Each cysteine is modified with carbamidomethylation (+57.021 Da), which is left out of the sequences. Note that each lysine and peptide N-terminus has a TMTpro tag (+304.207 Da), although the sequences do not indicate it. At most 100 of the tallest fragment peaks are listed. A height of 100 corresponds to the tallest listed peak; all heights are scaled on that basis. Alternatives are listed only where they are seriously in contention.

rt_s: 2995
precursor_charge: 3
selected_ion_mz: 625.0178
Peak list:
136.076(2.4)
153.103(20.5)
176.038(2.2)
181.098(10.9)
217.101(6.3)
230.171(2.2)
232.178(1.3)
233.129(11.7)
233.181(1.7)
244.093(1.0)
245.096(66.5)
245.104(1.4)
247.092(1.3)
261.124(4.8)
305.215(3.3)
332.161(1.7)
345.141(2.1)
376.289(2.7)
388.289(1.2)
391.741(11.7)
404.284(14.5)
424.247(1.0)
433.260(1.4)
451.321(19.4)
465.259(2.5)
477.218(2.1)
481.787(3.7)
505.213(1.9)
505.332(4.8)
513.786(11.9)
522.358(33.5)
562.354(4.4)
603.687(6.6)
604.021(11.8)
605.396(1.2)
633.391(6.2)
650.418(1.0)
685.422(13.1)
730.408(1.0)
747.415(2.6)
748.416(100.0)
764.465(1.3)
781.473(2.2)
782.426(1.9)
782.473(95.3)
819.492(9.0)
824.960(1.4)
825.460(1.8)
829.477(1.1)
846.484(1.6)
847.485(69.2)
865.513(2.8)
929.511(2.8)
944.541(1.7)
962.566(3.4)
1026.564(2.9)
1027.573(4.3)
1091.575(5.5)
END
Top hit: VTGADVPM(+15.99)PYAK (0.99)
Explained intensity: 90%
Backbone bonds with an ion: 11 of 11
From protein: Pyruvate dehydrogenase E1 component subunit beta, mitochondrial (Pdhb, Q9D051)
Protein positions: 325-336
Species: Mus musculus
Residues the ladder does not order: none
Identified fragments:
136.076: Imm-Y
217.101: internal-PM(+15.99)-CO
233.129: internal-PY-CO
244.093: internal-GAD
245.096: internal-PM(+15.99)
261.124: internal-PY
305.215: intact tag
332.161: internal-PYA
345.141: internal-TGAD
376.289: a1
391.741: y4++
404.284: b1
433.260: y5-CH4SO++
451.321: y1
465.259: y5++
481.787: y6-CH4SO++
505.213: internal-PM(+15.99)PY
505.332: b2
513.786: y6++
522.358: y2
562.354: b3
603.687: prec-CH4SO+++
604.021: prec-CH4SO+++ 13C
605.396: a4
633.391: b4
685.422: y3
730.408: b5-H2O
748.416: b5
764.465: y4-H2O
782.473: y4
819.492: a6
829.477: b6-H2O
847.485: b6
865.513: y5-CH4SO
929.511: y5
944.541: b7
962.566: y6-CH4SO
1026.564: y6
1027.573: b8-CH4SO
1091.575: b8

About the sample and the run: Taxon: Mus musculus. Recorded for this sample: extract: streptavidin-enriched biotinylated proteins; fraction: fraction 6. Protein digestion was performed with trypsin. Fragment ions were generated by HCD.